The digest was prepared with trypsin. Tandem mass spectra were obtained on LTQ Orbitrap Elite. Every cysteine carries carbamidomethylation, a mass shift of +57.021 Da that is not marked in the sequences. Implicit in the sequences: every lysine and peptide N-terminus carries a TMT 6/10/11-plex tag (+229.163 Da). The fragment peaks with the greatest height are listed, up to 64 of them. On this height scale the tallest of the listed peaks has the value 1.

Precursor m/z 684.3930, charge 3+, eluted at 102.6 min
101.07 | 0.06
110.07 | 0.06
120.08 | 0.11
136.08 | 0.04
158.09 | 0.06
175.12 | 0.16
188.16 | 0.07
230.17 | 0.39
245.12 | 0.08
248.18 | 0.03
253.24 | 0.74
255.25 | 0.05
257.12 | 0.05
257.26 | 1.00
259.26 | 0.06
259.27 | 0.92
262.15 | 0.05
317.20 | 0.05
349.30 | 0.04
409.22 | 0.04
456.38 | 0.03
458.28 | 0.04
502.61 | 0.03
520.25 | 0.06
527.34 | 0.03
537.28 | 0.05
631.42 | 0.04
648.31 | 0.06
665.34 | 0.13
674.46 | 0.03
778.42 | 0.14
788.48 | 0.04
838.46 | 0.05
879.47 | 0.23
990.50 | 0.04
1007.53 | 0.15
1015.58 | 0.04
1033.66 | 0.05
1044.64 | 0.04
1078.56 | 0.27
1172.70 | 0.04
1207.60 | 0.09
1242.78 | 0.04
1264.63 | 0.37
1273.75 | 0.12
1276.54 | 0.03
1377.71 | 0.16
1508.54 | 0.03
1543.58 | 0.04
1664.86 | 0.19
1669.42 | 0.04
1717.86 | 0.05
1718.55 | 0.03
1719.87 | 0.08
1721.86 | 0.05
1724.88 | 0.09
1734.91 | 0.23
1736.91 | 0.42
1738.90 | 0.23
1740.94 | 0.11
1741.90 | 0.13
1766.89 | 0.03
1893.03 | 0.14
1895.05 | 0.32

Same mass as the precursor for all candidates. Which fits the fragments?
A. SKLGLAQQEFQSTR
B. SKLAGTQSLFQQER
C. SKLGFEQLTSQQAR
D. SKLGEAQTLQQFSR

Candidate D: SKLGEAQTLQQFSR. Matches among the b and y ions: 6 for A, 5 for B, 6 for C and 17 for D.

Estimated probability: 0.99
Annotation: {"imm(Q)": 101.07, "imm(F)": 120.08, "y1-NH3": 158.09, "y1": 175.12, "intact tag": 230.17, "y2-NH3": 245.12, "y2": 262.15, "b1": 317.20, "y3": 409.22, "y4-NH3": 520.25, "y4": 537.28, "y5-NH3": 648.31, "y5": 665.34, "b2": 674.46, "y6": 778.42, "y7": 879.47, "y8-NH3": 990.50, "y8": 1007.53, "b6": 1044.64, "y9": 1078.56, "b7": 1172.70, "y10": 1207.60, "y11": 1264.63, "b8": 1273.75, "y12": 1377.71}